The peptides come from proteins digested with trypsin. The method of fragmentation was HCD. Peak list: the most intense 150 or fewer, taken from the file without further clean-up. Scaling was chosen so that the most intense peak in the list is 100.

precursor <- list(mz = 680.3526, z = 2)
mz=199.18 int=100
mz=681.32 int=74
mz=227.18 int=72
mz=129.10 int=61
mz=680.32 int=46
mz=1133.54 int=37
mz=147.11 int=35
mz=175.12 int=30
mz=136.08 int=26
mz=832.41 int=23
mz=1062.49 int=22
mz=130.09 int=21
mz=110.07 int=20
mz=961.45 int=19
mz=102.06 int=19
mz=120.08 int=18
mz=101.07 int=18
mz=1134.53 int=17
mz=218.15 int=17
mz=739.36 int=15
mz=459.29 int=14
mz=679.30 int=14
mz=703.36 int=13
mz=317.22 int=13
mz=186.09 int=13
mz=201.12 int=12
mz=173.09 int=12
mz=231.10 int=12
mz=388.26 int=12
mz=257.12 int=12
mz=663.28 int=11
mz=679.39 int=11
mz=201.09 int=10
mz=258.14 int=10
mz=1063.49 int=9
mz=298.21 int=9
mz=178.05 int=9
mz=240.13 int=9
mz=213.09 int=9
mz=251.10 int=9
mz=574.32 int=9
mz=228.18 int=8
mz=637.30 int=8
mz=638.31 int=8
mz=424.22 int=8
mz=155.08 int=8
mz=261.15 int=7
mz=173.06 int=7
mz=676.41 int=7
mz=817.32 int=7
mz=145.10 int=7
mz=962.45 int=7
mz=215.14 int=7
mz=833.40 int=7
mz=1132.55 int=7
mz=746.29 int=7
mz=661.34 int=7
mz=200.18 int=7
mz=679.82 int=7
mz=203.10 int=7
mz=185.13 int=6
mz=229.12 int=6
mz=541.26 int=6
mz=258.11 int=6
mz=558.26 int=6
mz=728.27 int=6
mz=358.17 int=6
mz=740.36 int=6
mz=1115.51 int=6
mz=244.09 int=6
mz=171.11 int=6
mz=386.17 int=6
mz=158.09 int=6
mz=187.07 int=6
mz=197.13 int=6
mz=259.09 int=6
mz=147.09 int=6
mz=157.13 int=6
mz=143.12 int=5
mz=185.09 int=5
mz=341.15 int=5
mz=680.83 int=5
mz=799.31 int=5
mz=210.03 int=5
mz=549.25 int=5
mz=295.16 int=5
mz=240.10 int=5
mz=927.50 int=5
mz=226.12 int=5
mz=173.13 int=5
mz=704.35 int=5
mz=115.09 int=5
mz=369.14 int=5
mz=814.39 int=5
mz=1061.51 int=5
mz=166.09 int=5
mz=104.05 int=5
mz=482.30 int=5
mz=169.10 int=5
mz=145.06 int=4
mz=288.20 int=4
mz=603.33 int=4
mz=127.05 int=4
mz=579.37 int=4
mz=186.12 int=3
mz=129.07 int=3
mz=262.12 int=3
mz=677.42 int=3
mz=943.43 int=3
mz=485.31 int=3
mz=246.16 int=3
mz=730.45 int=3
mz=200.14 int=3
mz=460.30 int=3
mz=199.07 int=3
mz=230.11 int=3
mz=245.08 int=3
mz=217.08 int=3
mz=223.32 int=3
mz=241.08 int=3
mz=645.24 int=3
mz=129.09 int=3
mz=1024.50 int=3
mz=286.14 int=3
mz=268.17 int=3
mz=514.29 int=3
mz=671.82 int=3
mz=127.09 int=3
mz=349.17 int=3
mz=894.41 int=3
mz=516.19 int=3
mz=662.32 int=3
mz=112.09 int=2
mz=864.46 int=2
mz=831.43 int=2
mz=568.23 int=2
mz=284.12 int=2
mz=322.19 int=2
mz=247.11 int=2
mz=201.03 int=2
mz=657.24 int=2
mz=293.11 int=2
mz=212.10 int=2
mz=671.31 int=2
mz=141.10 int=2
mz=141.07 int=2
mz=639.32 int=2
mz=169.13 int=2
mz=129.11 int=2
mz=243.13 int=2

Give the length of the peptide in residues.
Its length is 13 residues.

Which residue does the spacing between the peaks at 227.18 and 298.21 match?
The residue matching the gap of 71.03 is alanine (A), residue mass 71.04.

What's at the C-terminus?
K, lysine.

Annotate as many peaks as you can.
a2 at 199.18; b2 at 227.18; y1-H2O at 129.10; y11 at 1133.54; y1 at 147.11; y8 at 832.41; y10 at 1062.49; y1-NH3 at 130.09; y9 at 961.45; immonium E at 102.06; y11 isotope at 1134.53; y2 at 218.15; y5 at 459.29; y7 at 703.36; y3 at 317.22; y2-NH3 at 201.12; int. AT at 173.09; int. TE at 231.10; y4 at 388.26; y10 isotope at 1063.49; b3 at 298.21; int. TE-H2O at 213.09; y6 at 574.32; b2 isotope at 228.18; int. AT-H2O at 155.08; int. AT-CO at 145.10; y9 isotope at 962.45; a2 isotope at 200.18; int. TE-CO at 203.10; int. LA at 185.13; int. DAA at 258.11; y11-H2O(2+) at 558.26; y11-H2O at 1115.51; int. AV at 171.11; int. DA at 187.07; int. EQ(deam) at 259.09; int. LA-CO at 157.13; int. AV-CO at 143.12; y8-H2O at 814.39; y9-H2O at 943.43; y2-H2O at 200.14; y5 isotope at 460.30; int. ED at 245.08; int. ED-CO at 217.08; int. EQ(deam)-H2O at 241.08

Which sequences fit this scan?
{"LLATEQ(deam)EDAAVAK": "99%"}

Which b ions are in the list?
b2 and b3.

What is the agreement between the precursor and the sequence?
Computed m/z 680.3537, giving -1.7 ppm error.

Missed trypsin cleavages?
No site was missed.

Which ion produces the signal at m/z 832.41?
The peak at m/z 832.41 is assigned to y8, which represents the last 8 residues (QEDAAVAK), charge 1+.